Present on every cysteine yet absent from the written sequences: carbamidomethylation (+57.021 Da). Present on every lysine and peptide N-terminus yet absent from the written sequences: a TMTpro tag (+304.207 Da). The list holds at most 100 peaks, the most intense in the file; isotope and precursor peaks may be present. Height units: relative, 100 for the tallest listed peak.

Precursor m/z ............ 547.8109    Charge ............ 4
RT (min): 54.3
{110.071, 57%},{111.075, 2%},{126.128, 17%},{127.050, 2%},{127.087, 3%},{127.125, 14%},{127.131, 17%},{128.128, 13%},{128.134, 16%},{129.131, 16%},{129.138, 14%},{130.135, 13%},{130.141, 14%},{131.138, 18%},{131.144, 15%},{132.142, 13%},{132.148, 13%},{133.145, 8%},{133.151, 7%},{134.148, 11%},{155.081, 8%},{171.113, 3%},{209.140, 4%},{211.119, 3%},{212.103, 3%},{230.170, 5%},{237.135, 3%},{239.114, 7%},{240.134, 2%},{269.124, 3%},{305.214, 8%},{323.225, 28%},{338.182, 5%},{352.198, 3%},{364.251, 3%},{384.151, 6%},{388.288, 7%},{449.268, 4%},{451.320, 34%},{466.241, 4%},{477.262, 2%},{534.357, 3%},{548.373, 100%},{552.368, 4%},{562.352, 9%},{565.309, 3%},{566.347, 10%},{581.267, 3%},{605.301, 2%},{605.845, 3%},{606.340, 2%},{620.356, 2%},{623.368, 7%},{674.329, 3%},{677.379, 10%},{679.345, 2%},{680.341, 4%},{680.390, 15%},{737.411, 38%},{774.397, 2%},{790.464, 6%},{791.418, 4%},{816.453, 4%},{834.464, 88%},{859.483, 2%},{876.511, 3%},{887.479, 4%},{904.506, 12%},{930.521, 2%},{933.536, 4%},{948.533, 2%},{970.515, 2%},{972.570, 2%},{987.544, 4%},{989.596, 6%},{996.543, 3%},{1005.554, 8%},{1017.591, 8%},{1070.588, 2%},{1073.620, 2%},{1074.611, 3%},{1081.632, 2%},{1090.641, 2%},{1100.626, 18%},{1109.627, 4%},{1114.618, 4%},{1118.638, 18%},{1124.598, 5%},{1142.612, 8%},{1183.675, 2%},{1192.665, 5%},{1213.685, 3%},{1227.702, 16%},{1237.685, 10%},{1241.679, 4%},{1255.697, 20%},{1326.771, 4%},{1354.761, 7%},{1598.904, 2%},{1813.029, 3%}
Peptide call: IGSLDNITHVPGGGN[Deamidated]K
ID confidence: 99%
Mods: deamidation on N15
Chemical formula: C83[13C]14H160N22[15N]4O30
Calculated monoisotopic mass: 2187.2145 Da
Error: +0.0 ppm
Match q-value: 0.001
Precursor neutral mass: 2187.214 Da
Assignments: 834.464 (y6), 110.071 (imm(H)), 737.411 (y5), 451.320 (y1), 1255.697 (b9), 1118.638 (b8), 131.138 (reporter ion), 1100.626 (b8-H2O), 127.131 (reporter ion), 126.128 (reporter ion), 129.131 (reporter ion), 128.134 (reporter ion), 1227.702 (a9), 680.390 (y4), 131.144 (reporter ion), 130.141 (reporter ion), 129.138 (reporter ion), 127.125 (reporter ion), 132.142 (reporter ion), 130.135 (reporter ion), 128.128 (reporter ion), 132.148 (reporter ion), 904.506 (b6), 134.148 (reporter ion), 1237.685 (b9-H2O), 566.347 (y2), 562.352 (b3), 133.145 (reporter ion), 305.214 (whole tag), 1017.591 (b7), 155.081 (internal-PG), 133.151 (reporter ion), 239.114 (internal-TH), 1354.761 (b10), 623.368 (y3), 790.464 (b5), 989.596 (a7), 384.151 (internal-PGGGN[Deamidated]), 338.182 (internal-THV), 933.536 (y7), 466.241 (internal-NITH), 1326.771 (a10), 209.140 (internal-HV-CO), 887.479 (b6-NH3), 212.103 (internal-PGG), 534.357 (a3), 127.087 (internal-PG-CO), 876.511 (a6), 211.119 (internal-TH-CO), 237.135 (internal-HV), 269.124 (internal-PGGG), 352.198 (internal-ITH), 1090.641 (a8), 1070.588 (y8), 111.075 (imm(H) 13C)

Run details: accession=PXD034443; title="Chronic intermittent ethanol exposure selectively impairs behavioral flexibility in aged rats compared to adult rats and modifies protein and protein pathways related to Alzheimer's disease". Sampled organism(s): Rattus norvegicus. Sample conditions: material: hippocampus; time: young adult (8 weeks old at start); tmt mix: ethanol gavage and water gavage rats; fraction: 5. enzyme=trypsin. The instrument used was Q Exactive HF.